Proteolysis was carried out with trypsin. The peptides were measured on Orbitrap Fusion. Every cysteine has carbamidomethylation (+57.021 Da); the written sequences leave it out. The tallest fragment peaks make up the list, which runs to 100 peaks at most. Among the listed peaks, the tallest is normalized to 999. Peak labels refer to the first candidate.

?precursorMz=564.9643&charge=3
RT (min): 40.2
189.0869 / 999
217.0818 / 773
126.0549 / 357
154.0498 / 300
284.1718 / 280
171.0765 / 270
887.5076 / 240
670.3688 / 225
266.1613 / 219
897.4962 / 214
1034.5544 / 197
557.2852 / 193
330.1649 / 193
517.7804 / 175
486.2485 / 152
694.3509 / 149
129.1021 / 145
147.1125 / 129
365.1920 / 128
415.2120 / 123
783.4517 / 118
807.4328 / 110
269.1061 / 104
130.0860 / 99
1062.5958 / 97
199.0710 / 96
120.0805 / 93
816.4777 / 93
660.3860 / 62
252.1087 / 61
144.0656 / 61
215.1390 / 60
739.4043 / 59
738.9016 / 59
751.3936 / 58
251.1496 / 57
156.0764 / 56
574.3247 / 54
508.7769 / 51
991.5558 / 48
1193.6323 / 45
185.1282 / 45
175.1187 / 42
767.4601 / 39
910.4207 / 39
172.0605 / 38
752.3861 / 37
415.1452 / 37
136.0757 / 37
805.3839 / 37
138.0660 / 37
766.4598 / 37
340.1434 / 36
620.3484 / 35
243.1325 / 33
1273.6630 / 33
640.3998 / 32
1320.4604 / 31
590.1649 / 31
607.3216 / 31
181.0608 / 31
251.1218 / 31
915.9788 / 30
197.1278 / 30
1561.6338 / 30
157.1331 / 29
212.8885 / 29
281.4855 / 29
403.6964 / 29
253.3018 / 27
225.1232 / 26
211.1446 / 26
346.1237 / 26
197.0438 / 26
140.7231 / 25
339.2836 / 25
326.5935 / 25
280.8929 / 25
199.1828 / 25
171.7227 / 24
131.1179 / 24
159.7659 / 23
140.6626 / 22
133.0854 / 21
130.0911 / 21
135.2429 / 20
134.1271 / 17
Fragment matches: 147.1125: y1 +K, 284.1718: y2 +H, 415.2120: y3 +M, 486.2485: y4 +A, 557.2852: y5 +A, 670.3688: y6 +L, 783.4517: y7 +I, 897.4962: y8 +N, 1034.5544: y9 +H, 517.7804: y9^2, 574.3247: y10^2 +L, 738.9016: y13^2 +SEI, 217.0818: b2 +SE, 910.4207: b8, 129.1021: y1-18, 130.0860: y1-17, 266.1613: y2-18, 199.0710: b2-18, 415.1452: b4-18, 189.0869: a2, 157.1331: LA-28 internal, 185.1282: LA internal, 215.1390: EI-28 internal, 225.1232: EI-18 internal, 243.1325: EI internal, 251.1496: LH internal, 252.1087: HN internal, 269.1061: MH internal, 330.1649: SEI internal, 340.1434: AMH internal, 346.1237: ESE internal, 365.1920: LHN internal, 739.4043: y13^2 iso1
Rank 1: SESEILHNILAAMHK
Est. probability: 0.99
Competing matches: n/a
Modified residues: none | Chemical formula: C73H121N21O23S | Theoretical neutral mass: 1691.8665 Da | Error: +2.7 ppm | Explained intensity: 62% | Bond coverage: 11 of 14